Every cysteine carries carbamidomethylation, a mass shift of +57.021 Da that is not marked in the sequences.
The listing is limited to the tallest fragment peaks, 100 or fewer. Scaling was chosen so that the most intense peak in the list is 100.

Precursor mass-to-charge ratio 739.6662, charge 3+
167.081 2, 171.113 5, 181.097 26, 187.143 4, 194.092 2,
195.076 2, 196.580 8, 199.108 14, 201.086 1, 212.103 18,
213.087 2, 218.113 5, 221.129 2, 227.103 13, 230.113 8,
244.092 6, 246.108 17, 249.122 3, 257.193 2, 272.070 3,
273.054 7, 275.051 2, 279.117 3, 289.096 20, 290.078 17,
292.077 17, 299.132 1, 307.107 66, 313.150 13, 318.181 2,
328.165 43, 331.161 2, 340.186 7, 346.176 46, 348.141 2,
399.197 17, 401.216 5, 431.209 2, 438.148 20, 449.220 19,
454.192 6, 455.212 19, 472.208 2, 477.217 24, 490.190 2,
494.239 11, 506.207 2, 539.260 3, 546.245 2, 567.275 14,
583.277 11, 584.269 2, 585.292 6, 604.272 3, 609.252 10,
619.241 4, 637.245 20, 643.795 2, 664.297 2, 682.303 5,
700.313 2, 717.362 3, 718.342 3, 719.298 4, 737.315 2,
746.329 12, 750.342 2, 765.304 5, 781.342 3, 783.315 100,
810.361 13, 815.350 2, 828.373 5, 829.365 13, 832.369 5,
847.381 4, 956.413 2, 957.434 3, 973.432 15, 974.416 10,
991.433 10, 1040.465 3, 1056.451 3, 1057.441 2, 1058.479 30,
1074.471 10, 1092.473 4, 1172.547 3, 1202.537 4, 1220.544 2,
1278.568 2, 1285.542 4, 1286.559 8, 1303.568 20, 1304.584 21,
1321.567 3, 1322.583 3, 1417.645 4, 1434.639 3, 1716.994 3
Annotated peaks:
| m/z | ion |
|---|---|
| 307.11 | y2 |
| 438.15 | y3 |
| 783.32 | y6 |
| 246.11 | b3 |
| 472.21 | b5 |
| 585.29 | b6 |
| 700.31 | b7 |
| 828.37 | b8 |
| 991.43 | b9 |
| 1092.47 | b10 |
| 1220.54 | b11 |
| 1321.57 | b12 |
| 289.10 | y2-H2O |
| 290.08 | y2-NH3 |
| 765.30 | y6-H2O |
| 454.19 | b5-H2O |
| 567.28 | b6-H2O |
| 682.30 | b7-H2O |
| 810.36 | b8-H2O |
| 973.43 | b9-H2O |
| 974.42 | b9-NH3 |
| 1074.47 | b10-H2O |
| 1202.54 | b11-H2O |
| 1303.57 | b12-H2O |
| 1417.65 | b13-NH3 |
| 218.11 | a3 |
| 171.11 | internal TP-CO |
| 181.10 | internal TP-H2O |
| 199.11 | internal TP |
| 212.10 | internal TQ-H2O |
| 221.13 | internal TF-CO |
| 227.10 | internal PE |
| 230.11 | internal TQ |
| 244.09 | internal DQ |
| 249.12 | internal TF |
| 279.12 | internal FM |
| 292.08 | internal MC |
| 313.15 | internal TQT-H2O |
| 328.17 | internal PTF-H2O |
| 331.16 | internal TQT |
| 340.19 | internal PEL |
| 346.18 | internal PTF |
| 455.21 | internal PELD |
| 477.22 | internal PTFM |
| 637.25 | internal PTFMC |
Candidate sequences:
#1 SGTPELDQYTQTIPTFMCQ, probability 0.99
Calculated monoisotopic mass: 2215.9766 Da
Precursor mass error: +0.1 ppm
Intensity explained: 71%
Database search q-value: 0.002
From protein: DUF7707 domain-containing protein (SMACR_04937, A0A8S8ZJC3)
Position in protein: 77-95
Organism: Sordaria macrospora
Specificity: one end was not made by the enzyme
Residues the ladder does not order: S1-T3, P4-E5, P14-F16, C18-Q19

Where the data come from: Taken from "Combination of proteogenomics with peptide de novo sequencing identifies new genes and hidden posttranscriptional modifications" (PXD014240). The sample was taken from Sordaria macrospora. Sample conditions: strain: R19027 (wild type); genotype: wild type; genome: PRJNA391581; material: mycelium; time: 7 days; medium: BMM liquid medium; method: trypsin digestion, pH 8. Proteolysis was carried out with trypsin.